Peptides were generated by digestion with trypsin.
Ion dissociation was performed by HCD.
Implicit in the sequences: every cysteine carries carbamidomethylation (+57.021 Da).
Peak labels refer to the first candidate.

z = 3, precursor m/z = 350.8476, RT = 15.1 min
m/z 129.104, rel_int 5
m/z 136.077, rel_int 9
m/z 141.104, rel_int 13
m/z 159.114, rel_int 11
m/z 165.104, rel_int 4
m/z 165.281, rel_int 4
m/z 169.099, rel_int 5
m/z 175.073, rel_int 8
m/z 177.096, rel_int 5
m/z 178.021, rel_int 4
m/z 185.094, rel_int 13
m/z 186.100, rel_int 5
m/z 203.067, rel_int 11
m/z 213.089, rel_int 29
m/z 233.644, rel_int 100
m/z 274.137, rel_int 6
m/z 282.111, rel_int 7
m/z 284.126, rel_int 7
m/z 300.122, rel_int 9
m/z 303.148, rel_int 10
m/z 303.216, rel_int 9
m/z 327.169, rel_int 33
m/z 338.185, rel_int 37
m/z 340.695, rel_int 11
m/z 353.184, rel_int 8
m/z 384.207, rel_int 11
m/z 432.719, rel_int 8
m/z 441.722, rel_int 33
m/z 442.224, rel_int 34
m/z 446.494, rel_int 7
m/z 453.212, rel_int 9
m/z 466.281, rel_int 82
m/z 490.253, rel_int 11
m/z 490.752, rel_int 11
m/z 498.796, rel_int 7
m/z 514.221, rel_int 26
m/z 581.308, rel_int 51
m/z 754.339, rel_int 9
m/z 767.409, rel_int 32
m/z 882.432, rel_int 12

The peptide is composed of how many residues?
The peptide is 9 residues long.

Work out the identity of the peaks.
y3++ (233.644), y3 (466.281), y4 (581.308), y7++ iso1 (442.224), y8+++ (327.169), y7++ (441.722), y6 (767.409), internal PD (213.089), internal PDSVD (514.221), a2 (141.104), internal PD-CO (185.094), y7 (882.432), y8++ iso1 (490.752), y5++ (340.695), y6++ (384.207), internal DS (203.067), y8++ (490.253), Y immonium (136.077), internal PDS (300.122), y2 (303.216), y7-H2O++ (432.719), internal DS-CO (175.073), internal PDS-H2O (282.111), b3 (284.126), b2 (169.099), y1-H2O (129.104)

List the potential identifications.
1. APDSVDYRK	0.99